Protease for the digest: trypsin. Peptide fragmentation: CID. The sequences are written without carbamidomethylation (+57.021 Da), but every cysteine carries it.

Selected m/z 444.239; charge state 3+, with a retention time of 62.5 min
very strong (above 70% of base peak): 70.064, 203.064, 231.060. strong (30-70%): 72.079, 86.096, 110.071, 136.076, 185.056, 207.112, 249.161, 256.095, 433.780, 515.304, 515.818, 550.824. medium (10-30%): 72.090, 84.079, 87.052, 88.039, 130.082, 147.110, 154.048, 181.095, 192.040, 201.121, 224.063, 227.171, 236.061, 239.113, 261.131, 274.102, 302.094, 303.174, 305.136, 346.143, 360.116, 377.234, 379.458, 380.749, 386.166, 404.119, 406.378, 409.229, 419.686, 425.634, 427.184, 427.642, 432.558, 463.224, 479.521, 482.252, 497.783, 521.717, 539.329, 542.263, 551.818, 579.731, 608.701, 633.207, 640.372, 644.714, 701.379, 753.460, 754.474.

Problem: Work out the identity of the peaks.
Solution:
m/z 147.110: y1
m/z 539.329: y5
m/z 640.372: y6
m/z 753.460: y7
m/z 377.234: y7++
m/z 433.780: y8++
m/z 515.304: y9++
m/z 550.824: y10++
m/z 231.060: b2
m/z 302.094: b3
m/z 201.121: y2-NH3
m/z 88.039: a1
m/z 203.064: a2
m/z 274.102: a3
m/z 239.113: int. TH
m/z 84.079: imm K-NH3
m/z 86.096: imm L/I
m/z 110.071: imm H
m/z 136.076: imm Y

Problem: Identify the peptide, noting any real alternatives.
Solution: DDAYLITHALAK
Match confidence: 99%

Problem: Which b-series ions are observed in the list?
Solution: b2 and b3.